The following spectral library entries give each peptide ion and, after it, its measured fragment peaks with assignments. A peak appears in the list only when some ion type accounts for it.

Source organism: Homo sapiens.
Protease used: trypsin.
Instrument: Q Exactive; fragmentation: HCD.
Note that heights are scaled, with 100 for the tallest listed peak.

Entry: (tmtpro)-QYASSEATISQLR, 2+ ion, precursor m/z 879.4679
101.071 23 Imm-Q
102.055 18 Imm-E
136.075 23 Imm-Y
158.092 20 y_1-NH3
175.119 88 y_1
271.176 15 y_2-NH3
305.213 100 intact tag
405.278 20 a_1
433.272 79 b_1
503.293 16 y_4
568.340 14 a_2
596.333 23 b_2
616.376 18 y_5
667.372 17 b_3
788.459 48 y_7
970.476 14 b_6
1004.532 20 y_9
1091.565 27 y_10
1124.548 16 b_8-H2O
1142.557 19 b_8
1162.597 21 y_11
1325.663 38 y_12
Confidence: confident, 99%

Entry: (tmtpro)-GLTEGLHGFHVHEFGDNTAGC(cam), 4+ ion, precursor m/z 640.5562
102.055 7 Imm-E
110.072 85 Imm-H
120.081 25 Imm-F
179.048 100 y_1
195.088 4 int(HG)
209.140 3 int(HV-CO)
218.059 5 y_2-H2O
236.070 65 y_2
237.135 5 int(HV)
239.114 4 int(HE-CO)
249.098 3 int(HE-H2O)
267.109 10 int(HE)
305.214 4 intact tag
342.156 7 int(HGF)
362.236 7 b_1
366.177 3 int(VHE)
441.224 3 int(GFHV)
475.320 9 b_2
506.791 9 b_7(2+)
535.302 19 b_8(2+)
558.357 3 b_3-H2O
573.636 6 b_13(3+)
576.368 8 b_3
608.836 11 b_9(2+)
677.367 23 b_10(2+)
680.008 4 b_16(3+)
680.343 6 b_16(3+) M+1
705.410 9 b_4
726.900 13 b_11(2+)
762.431 30 b_5
795.430 5 b_12(2+)
847.522 8 a_6
859.950 3 b_13(2+)
875.515 23 b_6
Confidence: confident, 99%

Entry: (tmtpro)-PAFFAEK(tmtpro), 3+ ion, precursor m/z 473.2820
102.055 3 Imm-E
120.081 100 Imm-F
173.092 3 int(AE-CO)
191.118 4 int(AF-CO)
201.087 2 int(AE)
219.113 2 int(AF)
226.163 1 y_1(2+)
281.679 2 y_2-H2O(2+)
305.214 10 intact tag
374.272 1 a_1
445.309 10 a_2
451.319 18 y_1
562.351 3 y_2-H2O
580.362 11 y_2
592.377 14 a_3
620.372 32 b_3
651.399 8 y_3
739.446 2 a_4
767.440 3 b_4
Confidence: probable, 90%